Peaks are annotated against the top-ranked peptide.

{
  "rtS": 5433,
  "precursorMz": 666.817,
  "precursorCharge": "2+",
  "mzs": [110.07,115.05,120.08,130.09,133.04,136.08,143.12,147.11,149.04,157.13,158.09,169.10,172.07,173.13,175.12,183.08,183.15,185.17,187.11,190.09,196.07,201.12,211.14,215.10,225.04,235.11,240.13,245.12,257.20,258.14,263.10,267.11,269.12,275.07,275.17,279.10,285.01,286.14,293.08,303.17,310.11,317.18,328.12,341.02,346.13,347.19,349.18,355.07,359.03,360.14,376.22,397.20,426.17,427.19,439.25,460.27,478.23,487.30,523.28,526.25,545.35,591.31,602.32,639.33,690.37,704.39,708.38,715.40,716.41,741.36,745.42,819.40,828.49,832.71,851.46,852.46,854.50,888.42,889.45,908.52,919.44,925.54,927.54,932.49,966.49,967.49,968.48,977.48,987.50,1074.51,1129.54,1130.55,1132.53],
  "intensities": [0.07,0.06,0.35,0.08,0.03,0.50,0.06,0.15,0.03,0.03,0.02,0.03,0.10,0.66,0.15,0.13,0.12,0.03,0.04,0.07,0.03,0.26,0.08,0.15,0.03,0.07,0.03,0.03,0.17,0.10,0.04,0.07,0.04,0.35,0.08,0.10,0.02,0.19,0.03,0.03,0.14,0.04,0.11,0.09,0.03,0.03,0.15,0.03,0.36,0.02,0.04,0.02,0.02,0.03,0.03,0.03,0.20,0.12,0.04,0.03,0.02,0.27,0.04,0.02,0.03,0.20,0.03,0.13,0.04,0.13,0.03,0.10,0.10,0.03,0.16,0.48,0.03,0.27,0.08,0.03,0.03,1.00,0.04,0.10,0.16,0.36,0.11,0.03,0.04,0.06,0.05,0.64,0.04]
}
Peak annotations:
* 147.11 = y1 +K
* 275.17 = y2 +Q
* 376.22 = y3 +T
* 523.28 = y4 +F
* 741.36 = y6 +SM
* 888.42 = y7 +F
* 987.50 = y8 +V
* 1074.51 = y9 +S
* 115.05 = b1 +(+43.01)-A
* 172.07 = b2 +G
* 346.13 = b4 +SS
* 130.09 = y1-NH3
* 258.14 = y2-NH3
* 328.12 = b4-H2O
* 427.19 = b5-H2O
* 120.08 = F immonium
Possible sequences:
- (+43.01)-AGSSVFSMFTQK: 70%

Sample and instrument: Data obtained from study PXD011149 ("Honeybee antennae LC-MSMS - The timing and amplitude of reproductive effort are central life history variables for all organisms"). This sample is of Apis mellifera origin. The study asks why honey bees selected for royal jelly production raise far more queens, focusing on sensory differences in nurse bees. Antennal proteomes of nurse bees from unselected Italian bees and royal jelly bees (3 colonies each) were compared by label-free quantification. Digestion protease: trypsin. The mass spectrometer used for acquisition was Q Exactive.